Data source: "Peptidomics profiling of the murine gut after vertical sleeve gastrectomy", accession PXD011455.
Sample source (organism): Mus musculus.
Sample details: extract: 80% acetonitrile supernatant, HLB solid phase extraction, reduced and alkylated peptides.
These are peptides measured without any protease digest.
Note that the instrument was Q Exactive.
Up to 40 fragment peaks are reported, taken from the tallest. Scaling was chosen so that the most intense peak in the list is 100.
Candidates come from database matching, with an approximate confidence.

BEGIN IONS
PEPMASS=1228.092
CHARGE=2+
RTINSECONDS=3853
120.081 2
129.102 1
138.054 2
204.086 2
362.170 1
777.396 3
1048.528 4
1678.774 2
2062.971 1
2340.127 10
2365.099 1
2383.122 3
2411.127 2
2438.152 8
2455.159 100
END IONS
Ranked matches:
1. DVFIGSYYTVFDRDNNRVGFA 0.90
Modifications: none | Intensity explained: 87% | Backbone bonds with an ion: 5 of 20 | Protein match: Cathepsin D (Ctsd, P18242) | Species: Mus musculus | Measured neutral mass: 2454.169 Da
Ion assignments: y7 = 777.40, y9 = 1048.53, y20 = 2340.13, b3 = 362.17, b14 = 1678.77, b17 = 2062.97, p = 2455.16, Imm-F = 120.08